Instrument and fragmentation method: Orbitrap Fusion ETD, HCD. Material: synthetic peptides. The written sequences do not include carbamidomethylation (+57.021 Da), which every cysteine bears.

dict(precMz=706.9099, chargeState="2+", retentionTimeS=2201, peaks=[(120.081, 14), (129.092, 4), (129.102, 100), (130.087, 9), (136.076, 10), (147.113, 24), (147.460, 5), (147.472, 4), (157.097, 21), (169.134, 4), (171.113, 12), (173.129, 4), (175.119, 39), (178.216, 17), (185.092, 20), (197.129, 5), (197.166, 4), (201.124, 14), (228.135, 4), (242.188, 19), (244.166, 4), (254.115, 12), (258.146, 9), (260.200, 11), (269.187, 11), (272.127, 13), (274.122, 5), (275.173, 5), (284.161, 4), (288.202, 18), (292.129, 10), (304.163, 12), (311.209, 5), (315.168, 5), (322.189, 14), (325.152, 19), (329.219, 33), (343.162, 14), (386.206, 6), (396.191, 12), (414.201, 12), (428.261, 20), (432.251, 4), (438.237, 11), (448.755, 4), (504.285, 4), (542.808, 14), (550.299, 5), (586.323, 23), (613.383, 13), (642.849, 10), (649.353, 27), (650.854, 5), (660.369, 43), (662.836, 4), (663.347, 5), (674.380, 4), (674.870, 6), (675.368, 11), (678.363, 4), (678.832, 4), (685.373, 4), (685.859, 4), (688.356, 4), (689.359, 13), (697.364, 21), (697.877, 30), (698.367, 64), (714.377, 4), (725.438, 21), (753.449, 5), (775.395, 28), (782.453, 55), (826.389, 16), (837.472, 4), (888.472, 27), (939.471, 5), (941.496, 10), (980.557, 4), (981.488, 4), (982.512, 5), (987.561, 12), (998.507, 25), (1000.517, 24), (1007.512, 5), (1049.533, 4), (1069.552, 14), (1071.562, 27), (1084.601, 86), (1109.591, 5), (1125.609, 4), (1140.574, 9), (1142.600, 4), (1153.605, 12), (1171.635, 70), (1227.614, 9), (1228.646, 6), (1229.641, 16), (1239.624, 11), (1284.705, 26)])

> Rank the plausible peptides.
KLSPVLDGVSELR [99%]

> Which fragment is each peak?
y1+ at 175.119 | b2+ at 242.188 | internal-DGV at 272.127 | internal-SPV at 284.161 | y2+ at 288.202 | b3-H2O+ at 311.209 | b3+ at 329.219 | y4+ at 504.285 | y10++ at 542.808 | y11++ at 586.323 | y12++ at 642.849 | y6+ at 660.369 | b7+ at 753.449 | y7+ at 775.395 | y8+ at 888.472 | y9+ at 987.561 | y10+ at 1084.601 | b11+ at 1125.609 | y11-H2O+ at 1153.605 | y11+ at 1171.635 | y12+ at 1284.705

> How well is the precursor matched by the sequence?
Theory gives m/z 706.9090; the error is then +1.3 ppm.